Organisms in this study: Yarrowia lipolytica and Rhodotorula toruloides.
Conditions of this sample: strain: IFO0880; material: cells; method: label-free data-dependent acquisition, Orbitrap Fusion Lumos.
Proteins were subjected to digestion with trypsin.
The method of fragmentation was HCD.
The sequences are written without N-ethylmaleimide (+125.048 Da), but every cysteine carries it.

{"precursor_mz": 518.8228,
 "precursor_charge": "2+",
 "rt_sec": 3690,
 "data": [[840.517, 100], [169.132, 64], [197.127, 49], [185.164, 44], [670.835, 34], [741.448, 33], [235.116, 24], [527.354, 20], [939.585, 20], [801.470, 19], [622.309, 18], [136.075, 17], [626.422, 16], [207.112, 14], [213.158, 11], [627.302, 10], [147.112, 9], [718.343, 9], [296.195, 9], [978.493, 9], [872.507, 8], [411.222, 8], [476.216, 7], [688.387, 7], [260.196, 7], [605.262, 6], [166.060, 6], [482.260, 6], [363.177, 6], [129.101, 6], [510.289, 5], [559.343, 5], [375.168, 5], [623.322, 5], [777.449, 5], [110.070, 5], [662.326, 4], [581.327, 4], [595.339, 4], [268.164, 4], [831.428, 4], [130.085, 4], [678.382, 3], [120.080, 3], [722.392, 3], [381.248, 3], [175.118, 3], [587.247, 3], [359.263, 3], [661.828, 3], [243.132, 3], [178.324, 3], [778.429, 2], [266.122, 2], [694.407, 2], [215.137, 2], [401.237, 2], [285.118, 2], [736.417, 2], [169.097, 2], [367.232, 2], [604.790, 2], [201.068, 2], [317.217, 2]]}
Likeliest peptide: PVVDVPAVIK 0.99
PTMs: none
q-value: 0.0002
Order not fixed by the main ion series: P6-A7
Annotation:
ion	m/z
y1-H2O	129.101
y1-NH3	130.085
y1	147.112
internal PA	169.097
a2	169.132
internal VI-CO	185.164
b2	197.127
internal VI	213.158
y2	260.196
internal VPA	268.164
b3	296.195
y3	359.263
internal VPAV	367.232
internal PAVI	381.248
b4	411.222
b5	510.289
y5	527.354
y6	626.422
b7	678.382
y7	741.448
b8	777.449
y8	840.517
y9	939.585